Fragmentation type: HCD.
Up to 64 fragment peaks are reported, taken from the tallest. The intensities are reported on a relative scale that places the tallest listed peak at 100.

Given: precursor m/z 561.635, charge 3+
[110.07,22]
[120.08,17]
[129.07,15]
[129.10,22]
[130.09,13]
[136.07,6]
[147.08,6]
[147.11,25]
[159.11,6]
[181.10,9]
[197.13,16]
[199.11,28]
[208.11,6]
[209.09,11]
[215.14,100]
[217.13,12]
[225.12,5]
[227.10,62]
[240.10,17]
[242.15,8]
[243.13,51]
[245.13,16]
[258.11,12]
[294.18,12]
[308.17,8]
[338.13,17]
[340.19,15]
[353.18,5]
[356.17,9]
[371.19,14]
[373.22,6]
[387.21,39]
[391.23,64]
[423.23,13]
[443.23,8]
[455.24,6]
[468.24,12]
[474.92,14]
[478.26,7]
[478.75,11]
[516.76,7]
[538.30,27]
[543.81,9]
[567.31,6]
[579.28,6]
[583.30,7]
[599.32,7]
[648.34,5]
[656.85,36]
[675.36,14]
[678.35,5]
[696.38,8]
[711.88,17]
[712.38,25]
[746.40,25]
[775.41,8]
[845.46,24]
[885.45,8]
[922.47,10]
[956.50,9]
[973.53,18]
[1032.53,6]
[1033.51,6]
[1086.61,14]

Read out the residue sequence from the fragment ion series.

The neutral mass of the precursor (m/z 561.635, 3+) is 1681.883 Da.

The y-ion series, read from the C-terminus, with a start of 19.018 (water plus a proton):
y1 147.11: +128.09 = K
y2 294.18: +147.07 = F
y3 391.23: +97.05 = P
y4 538.30: +147.07 = F
y5 675.36: +137.06 = H
y6 746.40: +71.04 = A
y7 845.46: +99.06 = V
y8 973.53: +128.07 = Q
y9 1086.61: +113.08 = L/I
Whole peptide (MH+) minus the last y ion: 596.28 = a gap that this step does not resolve

b series from the N-terminal end, starting value H+ (1.007):
b2 243.13: +242.12 = a gap that fits E + L/I, or K + N (order open)
b3 371.19: +128.06 = Q
b4 468.24: +97.05 = P

Across the two ladders, b 468.24 to the complement of y 1086.61: 129.05 = E

Result: [242.12 Da]QPELQVAHFPFK, incomplete where a mass is shown. I and L are not distinguished.

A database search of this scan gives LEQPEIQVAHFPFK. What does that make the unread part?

LE weighs 242.127, for the gap of 242.12.
The peptide's calculated mass is 1681.883 Da.

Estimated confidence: 0.99
Explained peaks: 110.07 is H immonium, 120.08 is F immonium, 129.10 is y1-H2O, 130.09 is y1-NH3, 147.11 is y1, 199.11 is int. PE-CO, 209.09 is int. PE-H2O, 215.14 is a2, 217.13 is int. FP-CO, 225.12 is b2-H2O, 227.10 is int. PE, 240.10 is int. EQ-H2O, 242.15 is int. IQ, 243.13 is b2, 245.13 is int. FP, 258.11 is int. EQ, 294.18 is y2, 308.17 is int. VAH, 340.19 is int. PEI, 353.18 is b3-H2O, 356.17 is int. AHF, 371.19 is b3, 373.22 is y3-H2O, 391.23 is y3, 455.24 is int. VAHF, 468.24 is b4, 478.75 is y8-NH3++, 538.30 is y4, 543.81 is y9++, 579.28 is b5-H2O, 599.32 is y10-H2O++, 648.34 is y11-NH3++, 656.85 is y11++, 675.36 is y5, 711.88 is y12-H2O++, 712.38 is y12-NH3++, 746.40 is y6, 845.46 is y7, 956.50 is y8-NH3, 973.53 is y8, 1086.61 is y9